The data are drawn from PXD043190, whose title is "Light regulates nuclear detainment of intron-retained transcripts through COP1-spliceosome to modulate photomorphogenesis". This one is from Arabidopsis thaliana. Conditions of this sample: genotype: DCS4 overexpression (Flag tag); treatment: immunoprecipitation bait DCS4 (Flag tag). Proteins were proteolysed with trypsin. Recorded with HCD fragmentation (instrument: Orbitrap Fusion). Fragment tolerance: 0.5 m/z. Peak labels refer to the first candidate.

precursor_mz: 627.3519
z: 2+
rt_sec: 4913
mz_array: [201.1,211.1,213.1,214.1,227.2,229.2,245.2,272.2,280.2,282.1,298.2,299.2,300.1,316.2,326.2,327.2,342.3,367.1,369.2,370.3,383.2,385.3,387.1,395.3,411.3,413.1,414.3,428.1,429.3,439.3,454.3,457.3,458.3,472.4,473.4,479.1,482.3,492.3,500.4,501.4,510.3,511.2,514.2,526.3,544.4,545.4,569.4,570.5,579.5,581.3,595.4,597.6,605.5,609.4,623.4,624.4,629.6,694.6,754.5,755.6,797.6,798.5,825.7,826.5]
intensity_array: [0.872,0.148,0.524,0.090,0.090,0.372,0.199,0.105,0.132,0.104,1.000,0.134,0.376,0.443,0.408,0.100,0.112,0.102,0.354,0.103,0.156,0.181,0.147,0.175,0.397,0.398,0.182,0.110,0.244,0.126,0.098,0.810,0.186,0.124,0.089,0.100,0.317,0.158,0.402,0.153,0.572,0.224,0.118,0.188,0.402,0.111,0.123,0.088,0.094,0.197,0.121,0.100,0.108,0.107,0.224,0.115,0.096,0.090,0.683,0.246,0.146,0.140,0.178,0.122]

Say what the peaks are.
201.1 a2, 211.1 b2-H2O, 229.2 b2, 245.2 y2, 298.2 b3-H2O, 316.2 b3, 342.3 y3-H2O, 411.3 b4-H2O, 429.3 b4, 439.3 y4-H2O, 457.3 y4, 458.3 y4+i, 472.4 a5, 482.3 b5-H2O, 500.4 b5, 501.4 b5+i, 544.4 y5, 545.4 y5+i, 754.5 y7, 755.6 y7+i, 825.7 y8, 826.5 y8+i

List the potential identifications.
DLSLAPLSPDLL [confident, 99%]

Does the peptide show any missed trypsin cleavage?
None were missed.